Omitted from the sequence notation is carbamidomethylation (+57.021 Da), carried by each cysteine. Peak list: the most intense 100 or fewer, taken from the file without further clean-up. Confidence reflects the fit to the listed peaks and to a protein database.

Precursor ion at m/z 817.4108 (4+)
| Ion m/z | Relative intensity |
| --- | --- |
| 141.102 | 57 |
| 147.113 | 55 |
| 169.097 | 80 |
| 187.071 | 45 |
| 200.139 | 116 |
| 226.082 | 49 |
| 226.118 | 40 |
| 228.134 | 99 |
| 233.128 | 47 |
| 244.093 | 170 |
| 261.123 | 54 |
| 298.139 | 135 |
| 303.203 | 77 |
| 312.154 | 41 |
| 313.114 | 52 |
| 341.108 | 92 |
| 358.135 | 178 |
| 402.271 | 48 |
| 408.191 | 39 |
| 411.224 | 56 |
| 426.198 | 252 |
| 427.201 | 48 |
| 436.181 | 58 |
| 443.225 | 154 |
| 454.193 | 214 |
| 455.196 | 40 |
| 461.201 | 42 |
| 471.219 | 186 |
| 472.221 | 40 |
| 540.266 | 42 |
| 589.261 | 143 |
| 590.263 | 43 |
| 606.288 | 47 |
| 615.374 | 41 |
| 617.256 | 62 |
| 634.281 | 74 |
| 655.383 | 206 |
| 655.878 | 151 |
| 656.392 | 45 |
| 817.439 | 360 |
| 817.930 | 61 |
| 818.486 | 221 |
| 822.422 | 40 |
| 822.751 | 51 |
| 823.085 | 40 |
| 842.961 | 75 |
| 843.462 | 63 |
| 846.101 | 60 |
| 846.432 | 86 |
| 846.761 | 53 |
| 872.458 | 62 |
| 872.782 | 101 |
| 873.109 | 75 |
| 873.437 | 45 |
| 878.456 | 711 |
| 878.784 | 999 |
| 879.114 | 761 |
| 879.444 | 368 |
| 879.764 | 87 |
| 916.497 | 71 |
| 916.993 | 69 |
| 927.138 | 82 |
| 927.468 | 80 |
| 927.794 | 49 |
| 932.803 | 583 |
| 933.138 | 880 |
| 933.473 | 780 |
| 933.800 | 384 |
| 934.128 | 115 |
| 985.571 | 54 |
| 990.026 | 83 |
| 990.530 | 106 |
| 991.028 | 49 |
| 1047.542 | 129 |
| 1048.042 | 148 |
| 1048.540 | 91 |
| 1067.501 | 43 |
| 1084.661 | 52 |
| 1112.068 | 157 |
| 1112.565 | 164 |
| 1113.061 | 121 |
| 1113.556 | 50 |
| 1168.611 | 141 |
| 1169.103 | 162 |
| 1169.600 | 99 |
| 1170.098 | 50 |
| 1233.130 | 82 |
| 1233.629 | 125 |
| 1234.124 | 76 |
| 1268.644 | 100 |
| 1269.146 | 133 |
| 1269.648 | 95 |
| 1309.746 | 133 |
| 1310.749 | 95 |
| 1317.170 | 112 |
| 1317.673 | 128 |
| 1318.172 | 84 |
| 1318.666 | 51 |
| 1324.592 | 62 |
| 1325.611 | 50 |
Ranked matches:
1. GGENIYPAELEDFFHTHPQVQEVQVVGVK (confident)
PTMs: none
Formula: C148H220N38O46
Monoisotopic mass: 3265.6044 Da
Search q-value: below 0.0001
Organism: Bos taurus
Order not shown by the fragments: G1-E3, H15-H17, P18-V20, Q21-V25, G27-V28
Matched peaks:
ion	m/z
internal-PA-CO	141.102
y1	147.113
internal-PA	169.097
internal-GE	187.071
internal-NI-CO	200.139
b3-H2O	226.082
internal-PQ	226.118
internal-NI	228.134
internal-YP-CO	233.128
b3	244.093
internal-YP	261.123
internal-PAE	298.139
y3	303.203
b4-NH3	341.108
b4	358.135
y4	402.271
internal-PAEL	411.224
a5	443.225
b5-NH3	454.193
b5-NH3 13C	455.196
internal-YPAE	461.201
b5	471.219
b5 13C	472.221
internal-PAELE	540.266
a6	606.288
b6-NH3	617.256
b6	634.281
y12^2	655.383
y21^3	822.422
y21^3 13C	822.751
y21^3 13C2	823.085
y15^2	842.961
y15^2 13C	843.462
y22^3	846.101
y22^3 13C	846.432
y22^3 13C2	846.761
y23^3	878.456
y23^3 13C	878.784
y23^3 13C2	879.114
y23^3 13C3	879.444
y16^2	916.497
y16^2 13C	916.993
y24^3	932.803
y24^3 13C	933.138
y24^3 13C2	933.473
y24^3 13C3	933.800
y9	985.571
y17^2	990.026
y17^2 13C	990.530
y17^2 13C2	991.028
y18^2	1047.542
y18^2 13C	1048.042
y18^2 13C2	1048.540
y19^2	1112.068
y19^2 13C	1112.565
y19^2 13C2	1113.061
y19^2 13C3	1113.556
y20^2	1168.611
y20^2 13C	1169.103
y20^2 13C2	1169.600
y20^2 13C3	1170.098
y21^2	1233.130
y21^2 13C	1233.629
y21^2 13C2	1234.124
y22^2	1268.644
y22^2 13C	1269.146
y22^2 13C2	1269.648
y12	1309.746
y12 13C	1310.749
y23^2	1317.170
y23^2 13C	1317.673
y23^2 13C2	1318.172
y23^2 13C3	1318.666

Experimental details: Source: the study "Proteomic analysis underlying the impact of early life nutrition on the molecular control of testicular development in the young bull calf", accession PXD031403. Origin (species): Bos taurus. Sample details: material: testes parenchyma. Peptides were produced with trypsin as the protease. Mass spectrometer Q Exactive, fragmentation HCD.